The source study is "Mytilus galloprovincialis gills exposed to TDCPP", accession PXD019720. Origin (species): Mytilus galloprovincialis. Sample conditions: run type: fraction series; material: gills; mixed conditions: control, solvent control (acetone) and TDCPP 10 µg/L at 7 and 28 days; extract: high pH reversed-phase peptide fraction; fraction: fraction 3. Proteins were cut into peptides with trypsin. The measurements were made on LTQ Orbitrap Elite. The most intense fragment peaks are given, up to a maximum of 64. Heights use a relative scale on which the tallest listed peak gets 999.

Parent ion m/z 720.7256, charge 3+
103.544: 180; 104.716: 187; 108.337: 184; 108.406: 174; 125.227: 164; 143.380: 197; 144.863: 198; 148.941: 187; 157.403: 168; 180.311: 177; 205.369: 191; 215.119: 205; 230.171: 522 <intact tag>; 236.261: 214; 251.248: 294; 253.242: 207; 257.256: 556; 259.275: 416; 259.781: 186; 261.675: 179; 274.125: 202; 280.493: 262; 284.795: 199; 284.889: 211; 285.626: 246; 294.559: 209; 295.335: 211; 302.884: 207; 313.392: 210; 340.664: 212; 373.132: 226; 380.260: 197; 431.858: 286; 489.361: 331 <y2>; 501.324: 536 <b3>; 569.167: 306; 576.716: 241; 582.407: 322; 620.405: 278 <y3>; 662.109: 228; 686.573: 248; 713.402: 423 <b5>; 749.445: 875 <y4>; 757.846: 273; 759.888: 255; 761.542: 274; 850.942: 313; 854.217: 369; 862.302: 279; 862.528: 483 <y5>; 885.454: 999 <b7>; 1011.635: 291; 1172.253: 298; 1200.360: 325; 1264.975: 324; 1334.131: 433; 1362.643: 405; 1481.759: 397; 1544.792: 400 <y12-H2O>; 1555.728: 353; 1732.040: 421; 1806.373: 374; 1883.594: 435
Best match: (+229.16)-LASPDDGVDAQLEMLK(+229.16)
Est. probability: 90%
Close rivals: none
Modifications: a TMT 6/10/11-plex tag on the N-terminus and a TMT 6/10/11-plex tag on K16; Molecular formula: C88[13C]8H160N20[15N]2O31S; Intensity explained: 25%; Bonds covered: 7 of 15; Order not shown by the fragments: L1-S3, P4-D5, D6-G7, V8-Q11, L15-K16